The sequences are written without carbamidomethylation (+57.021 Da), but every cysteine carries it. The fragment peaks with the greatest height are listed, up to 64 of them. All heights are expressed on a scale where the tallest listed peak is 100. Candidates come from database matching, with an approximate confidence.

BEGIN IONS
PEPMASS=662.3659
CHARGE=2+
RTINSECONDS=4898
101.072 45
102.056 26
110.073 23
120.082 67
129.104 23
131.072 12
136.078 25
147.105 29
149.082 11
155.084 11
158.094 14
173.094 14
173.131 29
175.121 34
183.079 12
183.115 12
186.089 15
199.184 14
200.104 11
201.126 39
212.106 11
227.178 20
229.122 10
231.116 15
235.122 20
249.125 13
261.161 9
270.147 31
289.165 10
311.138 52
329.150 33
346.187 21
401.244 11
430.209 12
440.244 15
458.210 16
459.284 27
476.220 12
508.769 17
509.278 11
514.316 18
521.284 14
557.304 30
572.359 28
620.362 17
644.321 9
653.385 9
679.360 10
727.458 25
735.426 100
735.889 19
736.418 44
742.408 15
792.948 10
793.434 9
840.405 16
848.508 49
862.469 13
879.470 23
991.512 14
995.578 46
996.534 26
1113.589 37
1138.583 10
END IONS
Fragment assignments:
- 175.121: y1 +R
- 289.165: y2 +N
- 346.187: y3 +G
- 572.359: y5 +IL
- 735.426: y6 +Y
- 848.508: y7 +I
- 995.578: y8 +F
- 329.150: b3 +EAQ
- 476.220: b4 +F
- 158.094: y1-17
- 183.079: b2-18
- 311.138: b3-18
- 458.210: b4-18
- 102.056: a1
- 173.094: a2
- 101.072: imm. Q
- 120.082: imm. F
- 136.078: imm. Y
Top candidate: EAQFIYILGNR
ID confidence: 99%
Monoisotopic mass: 1322.6983 Da | Explained intensity: 42% | Cleavages seen: 7 of 10 | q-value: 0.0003 | Protein match: Annexin A6 (ANXA6, P08133) | Species: Homo sapiens | Observed mass: 1322.717 Da | Order not fixed by the main ion series: E1-Q3

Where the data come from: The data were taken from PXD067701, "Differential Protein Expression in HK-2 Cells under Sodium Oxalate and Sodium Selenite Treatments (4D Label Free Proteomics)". The sample comes from Homo sapiens. Sample conditions: strain: HK-2; material: cells; treatment: sodium oxalate. Enzyme used for proteolysis: trypsin. Acquisition: HCD on Q Exactive.